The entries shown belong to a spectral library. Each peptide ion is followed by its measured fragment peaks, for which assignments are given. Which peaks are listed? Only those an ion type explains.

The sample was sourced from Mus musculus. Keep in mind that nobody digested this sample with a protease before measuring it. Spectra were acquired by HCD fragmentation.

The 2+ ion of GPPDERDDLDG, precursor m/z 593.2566
127.087,1.00 a2
155.082,0.55 b2
173.056,0.05 y2-H2O
191.067,0.12 y2
229.119,0.03 internal DL
252.135,0.02 b3
498.226,0.03 b9(2+)
516.219,0.03 y9(2+)
555.740,0.03 b10(2+)
564.745,0.09 y10(2+)
690.307,0.03 y6
728.286,0.05 internal PDERDD
801.339,0.02 y7-H2O
819.350,0.20 y7
882.361,0.06 b8
934.377,0.06 y8
995.445,0.04 b9
1013.419,0.03 y9-H2O
1031.430,0.55 y9
Confidence: 0.99

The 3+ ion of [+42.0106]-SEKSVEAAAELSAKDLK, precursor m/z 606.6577
102.056,0.36 a1
129.103,0.97 y1-H2O
130.050,0.10 b1
130.086,0.15 y1-NH3
147.113,0.36 y1
201.087,0.18 internal EA
242.187,0.10 y2-H2O
260.197,1.00 y2
387.188,0.23 b3
387.740,0.11 y7(2+)
402.199,0.12 internal SAKD
422.706,0.25 b8(2+)
458.225,0.13 b9(2+)
487.780,0.14 y9(2+)
555.278,0.10 b5-H2O
574.357,0.14 y5
600.651,0.14 precursor-H2O(3+)
661.388,0.58 y6
702.331,0.19 b6
716.388,0.15 y14(2+)
773.368,0.26 b7
774.472,0.43 y7
779.883,0.60 b15(2+)
844.405,0.24 b8
903.515,0.24 y8
915.441,0.15 b9
974.553,0.16 y9
1044.486,0.17 b10
Confidence: 0.99

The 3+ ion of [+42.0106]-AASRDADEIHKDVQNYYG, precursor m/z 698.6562
110.072,0.09 immonium H
114.056,0.03 b1
136.076,1.00 immonium Y
239.103,0.32 y2
250.119,0.07 internal NY-CO
278.114,0.03 internal NY
299.140,0.08 internal YY-CO
327.135,0.04 internal YY
543.253,0.04 b5
554.756,0.04 b10(2+)
618.803,0.05 b11(2+)
676.316,0.07 b12(2+)
725.851,0.05 b13(2+)
729.317,0.14 b7
789.880,0.13 b14(2+)
838.389,0.05 b15-NH3(2+)
846.902,0.15 b15(2+)
858.360,0.15 b8
919.922,0.06 b16-NH3(2+)
928.434,0.20 b16(2+)
971.445,0.12 b9
1108.504,0.08 b10
Confidence: 0.99

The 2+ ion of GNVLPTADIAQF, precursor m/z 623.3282
120.081,0.33 immonium F
155.046,0.06 b2-NH3
166.087,0.27 y1
171.113,0.03 internal PT-CO
172.072,0.80 b2
181.098,0.03 internal PT-H2O
187.072,0.04 internal AD
199.108,0.04 internal PT
200.104,0.12 internal AQ
201.124,0.10 internal DI-CO
229.119,0.06 internal DI
243.146,0.27 a3
252.135,0.05 internal PTA-H2O
270.145,0.06 internal PTA
271.141,1.00 b3
276.135,0.16 y2-H2O
277.119,0.15 y2-NH3
294.145,0.08 y2
300.156,0.06 internal ADI
348.156,0.04 y3-NH3
356.230,0.05 a4
365.183,0.03 y3
367.199,0.03 b4-NH3
371.194,0.03 internal ADIA
384.225,0.08 b4
385.173,0.42 internal PTAD
498.257,0.19 internal PTADI
569.294,0.12 internal PTADIA
768.390,0.03 b8
862.432,0.13 y8
Confidence: 0.99